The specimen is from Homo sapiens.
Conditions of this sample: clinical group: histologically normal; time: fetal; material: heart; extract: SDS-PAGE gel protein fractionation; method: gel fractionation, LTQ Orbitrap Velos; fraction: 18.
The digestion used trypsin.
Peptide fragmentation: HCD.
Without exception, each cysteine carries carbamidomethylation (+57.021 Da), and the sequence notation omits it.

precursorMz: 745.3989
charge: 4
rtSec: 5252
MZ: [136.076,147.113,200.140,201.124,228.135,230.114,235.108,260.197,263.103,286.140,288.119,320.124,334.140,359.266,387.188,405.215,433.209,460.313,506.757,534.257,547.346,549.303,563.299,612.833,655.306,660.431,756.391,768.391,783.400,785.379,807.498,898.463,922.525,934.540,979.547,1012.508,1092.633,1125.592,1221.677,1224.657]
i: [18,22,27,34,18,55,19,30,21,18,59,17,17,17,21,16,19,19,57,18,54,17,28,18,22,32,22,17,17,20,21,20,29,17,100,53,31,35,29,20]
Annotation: 147.113 is y1 +K | 260.197 is y2 +I | 359.266 is y3 +V | 460.313 is y4 +T | 547.346 is y5 +S | 660.431 is y6 +I | 807.498 is y7 +F | 922.525 is y8 +D | 979.547 is y9 +G | 1092.633 is y10 +L | 1221.677 is y11 +E | 230.114 is b2 +TQ | 228.135 is b4^2 +KP | 785.379 is b8 | 898.463 is b9 +I | 1012.508 is b10 +N | 506.757 is b10^2 | 1125.592 is b11 +I | 563.299 is b11^2 | 1224.657 is b12 +V | 612.833 is b12^2 | 756.391 is b15^2 +TAD | 201.124 is internal VT | 235.108 is internal DF-28 | 263.103 is internal DF | 286.140 is internal LGD | 288.119 is internal TAD | 320.124 is internal GDF | 334.140 is internal ADF | 387.188 is internal ESGI | 433.209 is internal ADFV
Best match: TQKPGESGINIVTADFVELGDFISTVIK
Posterior probability: 0.99
Calculated mass: 2977.5648 Da | Precursor mass error: +0.6 ppm | From protein: PI-PLC X domain-containing protein 3 (PLCXD3, Q63HM9) | Location: 282-309 | Species: Homo sapiens | Neutral mass: 2977.566 Da | Order not fixed by the main ion series: T1-Q2, K3-P4, G5-G8, T13-D15, F16-V17